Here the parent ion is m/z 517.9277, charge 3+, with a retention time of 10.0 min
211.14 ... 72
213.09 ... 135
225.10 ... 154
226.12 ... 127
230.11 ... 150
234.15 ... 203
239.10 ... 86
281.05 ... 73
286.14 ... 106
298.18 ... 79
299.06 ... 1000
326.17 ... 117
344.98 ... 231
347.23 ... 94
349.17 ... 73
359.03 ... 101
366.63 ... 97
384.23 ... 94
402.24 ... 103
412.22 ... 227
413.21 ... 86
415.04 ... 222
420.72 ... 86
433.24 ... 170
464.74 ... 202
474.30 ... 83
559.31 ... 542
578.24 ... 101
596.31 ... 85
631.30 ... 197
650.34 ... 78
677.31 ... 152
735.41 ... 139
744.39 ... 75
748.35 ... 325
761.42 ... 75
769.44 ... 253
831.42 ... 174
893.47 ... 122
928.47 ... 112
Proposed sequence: N[Deamidated]HC[Carbamidomethyl]QNKPLPDISK (prob. 65%); or something unlisted (prob. 35%)
Measured neutral mass: 1550.761 Da
Fragment ions: 559.31 y5+, 769.44 y7+, 234.15 y2+, 225.10 a2+, 326.17 internal-LPD, 347.23 y3+, 413.21 internal-PDIS, 650.34 y11++

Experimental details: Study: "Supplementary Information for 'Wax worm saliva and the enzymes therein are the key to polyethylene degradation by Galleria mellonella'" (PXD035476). The sample was prepared from Galleria mellonella. Recorded for this sample: material: saliva; time: larva; medium: beeswax. Protein cleavage by trypsin. Instrument: Q Exactive HF.